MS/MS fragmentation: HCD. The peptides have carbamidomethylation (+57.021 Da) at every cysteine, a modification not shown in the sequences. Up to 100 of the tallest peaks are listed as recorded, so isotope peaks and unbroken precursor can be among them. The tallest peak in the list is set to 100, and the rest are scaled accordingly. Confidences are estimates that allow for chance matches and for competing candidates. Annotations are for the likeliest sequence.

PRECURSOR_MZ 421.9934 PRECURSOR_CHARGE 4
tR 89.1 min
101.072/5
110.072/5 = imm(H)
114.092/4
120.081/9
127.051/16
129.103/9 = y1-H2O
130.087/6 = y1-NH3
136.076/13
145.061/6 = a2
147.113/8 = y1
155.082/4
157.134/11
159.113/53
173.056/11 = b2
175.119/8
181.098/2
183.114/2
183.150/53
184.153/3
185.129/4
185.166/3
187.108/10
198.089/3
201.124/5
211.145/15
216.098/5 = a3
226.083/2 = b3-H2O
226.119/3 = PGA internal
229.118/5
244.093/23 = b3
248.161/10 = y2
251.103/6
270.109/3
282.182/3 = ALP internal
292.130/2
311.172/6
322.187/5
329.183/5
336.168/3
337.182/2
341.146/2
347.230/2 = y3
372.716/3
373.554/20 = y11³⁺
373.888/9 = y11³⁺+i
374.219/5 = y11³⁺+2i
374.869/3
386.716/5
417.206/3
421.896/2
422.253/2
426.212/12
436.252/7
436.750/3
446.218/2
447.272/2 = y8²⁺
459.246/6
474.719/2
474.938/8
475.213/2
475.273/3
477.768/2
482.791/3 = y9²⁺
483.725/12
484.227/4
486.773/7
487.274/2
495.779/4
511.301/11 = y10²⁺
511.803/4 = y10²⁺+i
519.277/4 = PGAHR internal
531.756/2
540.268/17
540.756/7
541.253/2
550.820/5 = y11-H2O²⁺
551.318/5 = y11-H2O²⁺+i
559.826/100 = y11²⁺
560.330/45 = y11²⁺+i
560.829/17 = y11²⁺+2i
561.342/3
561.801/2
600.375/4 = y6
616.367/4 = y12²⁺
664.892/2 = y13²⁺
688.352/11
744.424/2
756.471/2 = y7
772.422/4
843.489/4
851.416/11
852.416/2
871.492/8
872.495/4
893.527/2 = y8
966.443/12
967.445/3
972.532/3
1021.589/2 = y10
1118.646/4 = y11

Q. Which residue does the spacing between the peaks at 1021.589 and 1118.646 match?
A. The peaks are 97.057 apart, matching proline (P) with residue mass 97.053.

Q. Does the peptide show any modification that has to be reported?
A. Negative.

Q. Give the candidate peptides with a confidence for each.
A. GDALPIPGAHRPGVVTK (99%)

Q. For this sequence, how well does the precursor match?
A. +1.5 ppm, based on a calculated m/z of 421.9928.